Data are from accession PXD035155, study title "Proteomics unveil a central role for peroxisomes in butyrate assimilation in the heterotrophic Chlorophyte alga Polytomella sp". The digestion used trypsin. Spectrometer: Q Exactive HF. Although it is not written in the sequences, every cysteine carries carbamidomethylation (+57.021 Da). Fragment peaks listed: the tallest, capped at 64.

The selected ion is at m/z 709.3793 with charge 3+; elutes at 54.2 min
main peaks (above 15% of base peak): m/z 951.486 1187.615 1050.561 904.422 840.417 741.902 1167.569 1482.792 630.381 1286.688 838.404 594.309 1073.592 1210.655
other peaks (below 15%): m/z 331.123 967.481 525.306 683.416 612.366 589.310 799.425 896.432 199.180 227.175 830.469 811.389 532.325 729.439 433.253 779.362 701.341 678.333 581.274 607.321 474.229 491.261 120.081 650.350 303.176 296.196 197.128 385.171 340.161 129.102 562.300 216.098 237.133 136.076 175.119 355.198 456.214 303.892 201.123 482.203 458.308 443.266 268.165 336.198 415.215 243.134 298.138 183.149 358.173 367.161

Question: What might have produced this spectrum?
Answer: TNDVTLPVVHVIEFAAGTSR - 0.99

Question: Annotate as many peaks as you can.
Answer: 120.081 (imm(F)); 175.119 (y1); 197.128 (int. PV); 201.123 (int. VT); 216.098 (b2); 237.133 (int. VH); 243.134 (int. IE); 296.196 (int. PVV); 331.123 (b3); 433.253 (int. PVVH); 474.229 (y5-NH3); 491.261 (y5); 532.325 (int. PVVHV); 562.300 (y6); 594.309 (y11^2); 741.902 (y14^2); 838.404 (y8); 951.486 (y9); 1050.561 (y10); 1187.615 (y11); 1286.688 (y12); 1482.792 (y14)

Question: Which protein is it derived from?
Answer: 4-hydroxy-3-methylbut-2-en-1-yl diphosphate synthase (ferredoxin), chloroplastic (PPAR00522_LOCUS323, A0A7S0ULX5, Polytomella parva), residues 530 to 549.

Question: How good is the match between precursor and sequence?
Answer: Against the calculated m/z of 709.3795, the error is -0.3 ppm.

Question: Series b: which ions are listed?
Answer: b2 and b3.

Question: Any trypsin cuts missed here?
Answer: The peptide contains none.